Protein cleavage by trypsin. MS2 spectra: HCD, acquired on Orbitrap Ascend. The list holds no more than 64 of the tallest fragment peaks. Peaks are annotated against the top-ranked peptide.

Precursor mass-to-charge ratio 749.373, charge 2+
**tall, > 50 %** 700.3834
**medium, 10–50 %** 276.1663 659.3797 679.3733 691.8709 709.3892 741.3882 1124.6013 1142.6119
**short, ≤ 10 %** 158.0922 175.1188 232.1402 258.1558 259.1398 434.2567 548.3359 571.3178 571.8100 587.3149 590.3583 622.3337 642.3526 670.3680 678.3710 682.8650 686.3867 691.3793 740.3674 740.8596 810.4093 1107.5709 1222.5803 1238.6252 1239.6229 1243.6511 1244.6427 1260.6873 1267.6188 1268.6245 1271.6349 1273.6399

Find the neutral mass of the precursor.
1496.731 Da = 2 × (m/z − 1.00728).

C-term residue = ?
Arginine, symbol R.

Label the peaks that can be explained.
175.1188 (y1 +R) | 276.1663 (y2 +T) | 587.3149 (y5 +PVD) | 741.3882 (y7 +PG) | 434.2567 (b1 +[+304.2071]-E) | 590.3583 (b2 +R) | 1222.5803 (b8) | 158.0922 (y1-NH3) | 258.1558 (y2-H2O) | 259.1398 (y2-NH3) | 810.4093 (y8-H3PO4) | 659.3797 (b3-H3PO4) | 1124.6013 (b8-H3PO4) | 700.3834 (p-H3PO4(2+)) | 740.3674 (p-H2O(2+)) | 740.8596 (p-NH3(2+))

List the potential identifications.
[+304.2071]-ERS[+79.9663]PGPVDTR (99%)

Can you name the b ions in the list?
b1, b2 and b8.

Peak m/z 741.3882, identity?
The peak at m/z 741.3882 is assigned to y7, which represents the last 7 residues (PGPVDTR), charge 1+.

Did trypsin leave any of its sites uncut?
Total missed: 1 (after R2).

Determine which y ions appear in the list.
y1, y2, y5 and y7.